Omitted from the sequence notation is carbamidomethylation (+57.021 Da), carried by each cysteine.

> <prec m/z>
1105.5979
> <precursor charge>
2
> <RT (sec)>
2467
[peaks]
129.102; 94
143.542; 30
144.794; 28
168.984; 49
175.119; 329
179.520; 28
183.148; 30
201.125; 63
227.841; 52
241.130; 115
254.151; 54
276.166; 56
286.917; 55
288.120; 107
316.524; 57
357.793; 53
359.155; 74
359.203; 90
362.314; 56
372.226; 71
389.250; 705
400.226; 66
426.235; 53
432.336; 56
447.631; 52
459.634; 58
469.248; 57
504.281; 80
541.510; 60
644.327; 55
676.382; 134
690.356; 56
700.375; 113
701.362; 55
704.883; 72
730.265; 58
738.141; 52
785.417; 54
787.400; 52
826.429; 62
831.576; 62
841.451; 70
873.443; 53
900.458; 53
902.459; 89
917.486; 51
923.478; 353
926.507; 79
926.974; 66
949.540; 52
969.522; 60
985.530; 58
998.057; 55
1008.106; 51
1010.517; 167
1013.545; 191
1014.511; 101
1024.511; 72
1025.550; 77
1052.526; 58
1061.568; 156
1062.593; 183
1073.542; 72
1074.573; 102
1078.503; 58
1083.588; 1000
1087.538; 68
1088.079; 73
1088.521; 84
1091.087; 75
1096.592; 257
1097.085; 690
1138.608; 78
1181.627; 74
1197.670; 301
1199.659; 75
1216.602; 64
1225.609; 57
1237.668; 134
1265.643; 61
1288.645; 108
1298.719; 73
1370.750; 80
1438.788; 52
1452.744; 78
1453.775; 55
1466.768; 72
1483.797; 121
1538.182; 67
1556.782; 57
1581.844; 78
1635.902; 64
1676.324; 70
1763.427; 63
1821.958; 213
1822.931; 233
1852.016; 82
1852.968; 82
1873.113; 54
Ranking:
1) TRTPASINATPANINLADLTR, probability 0.99
Chemical formula: C93H160N30O32
Precursor mass error: -0.1 ppm
Neutral mass: 2209.181 Da
Fragment annotation: 175.119: y1 | 201.125: int(SI) | 241.130: b2-17 | 276.166: y2 | 359.203: b3 | 372.226: y3-17 | 389.250: y3 | 504.281: y4 | 676.382: y13-18(2+) | 704.883: b14(2+) | 785.417: y7-17 | 841.451: b8 | 902.459: b18-18(2+) | 917.486: y18-18(2+) | 926.507: y18(2+) | 1013.545: b10 | 1083.588: y10-17 | 1096.592: prec-18(2+) | 1097.085: prec-17(2+) | 1181.627: b12 | 1197.670: y11 | 1298.719: y12 | 1466.768: y14-17 | 1483.797: y14 | 1635.902: b16 | 1821.958: b18 | 1852.016: y18

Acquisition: Sample details: run type: standard. MS2 fragmentation method: HCD. Sample: chemically synthesised peptides.